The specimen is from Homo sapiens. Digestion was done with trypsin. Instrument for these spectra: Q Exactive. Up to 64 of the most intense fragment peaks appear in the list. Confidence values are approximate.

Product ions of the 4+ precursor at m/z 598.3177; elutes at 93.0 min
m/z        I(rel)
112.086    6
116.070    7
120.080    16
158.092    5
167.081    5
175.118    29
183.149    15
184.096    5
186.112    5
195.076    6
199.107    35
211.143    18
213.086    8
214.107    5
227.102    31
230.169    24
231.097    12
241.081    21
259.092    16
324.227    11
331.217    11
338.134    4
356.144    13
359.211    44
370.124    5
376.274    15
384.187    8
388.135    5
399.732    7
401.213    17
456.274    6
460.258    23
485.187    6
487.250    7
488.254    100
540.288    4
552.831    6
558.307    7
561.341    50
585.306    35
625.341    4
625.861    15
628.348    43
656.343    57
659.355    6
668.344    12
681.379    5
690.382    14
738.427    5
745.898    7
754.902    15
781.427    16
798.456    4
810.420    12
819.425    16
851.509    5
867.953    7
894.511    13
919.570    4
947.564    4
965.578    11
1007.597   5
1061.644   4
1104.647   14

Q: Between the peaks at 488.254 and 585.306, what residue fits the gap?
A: Between the peaks lies a gap of 97.052, matching proline (P), for which the residue mass is 97.053.

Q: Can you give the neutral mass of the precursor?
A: Mass (neutral) 2389.242 Da, computed as (m/z − 1.00728) × 4.

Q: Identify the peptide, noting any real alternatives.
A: [TMT6plex]-EEPAPEEEEPLLLQRPER
Reliability: firm, 99%
Could also be: nothing close

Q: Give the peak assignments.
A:
112.086 R-NH3 immonium
158.092 y1-NH3
175.118 y1
183.149 PL-CO internal
199.107 EP-CO internal
211.143 PL internal
227.102 EP internal
230.169 whole tag
231.097 EE-CO internal
241.081 EE-H2O internal
259.092 EE internal
324.227 PLL internal
331.217 a1
338.134 PEE-H2O internal
356.144 PEE internal
359.211 b1
370.124 EEE-H2O internal
384.187 y3-NH3
388.135 EEE internal
399.732 y6(2+)
401.213 y3
456.274 y7(2+)
460.258 a2
485.187 PEEE internal
488.254 b2
540.288 y4-NH3
552.831 y9-NH3(2+)
561.341 y9(2+)
585.306 b3
625.861 y10(2+)
628.348 a4
656.343 b4
668.344 y5-NH3
681.379 y11-H2O(2+)
690.382 y11(2+)
745.898 y12-H2O(2+)
754.902 y12(2+)
781.427 y6-NH3
798.456 y6
810.420 y13-H2O(2+)
819.425 y13(2+)
867.953 y14(2+)
894.511 y7-NH3
1007.597 y8-NH3
1104.647 y9-NH3

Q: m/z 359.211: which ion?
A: The signal at m/z 359.211 corresponds to b1, namely the first residue (E), charge 1+.

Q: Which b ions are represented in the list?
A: b1, b2, b3 and b4.

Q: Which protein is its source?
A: U3 small nucleolar RNA-associated protein 14 homolog A (UTP14A, Q9BVJ6), residues 490 to 507.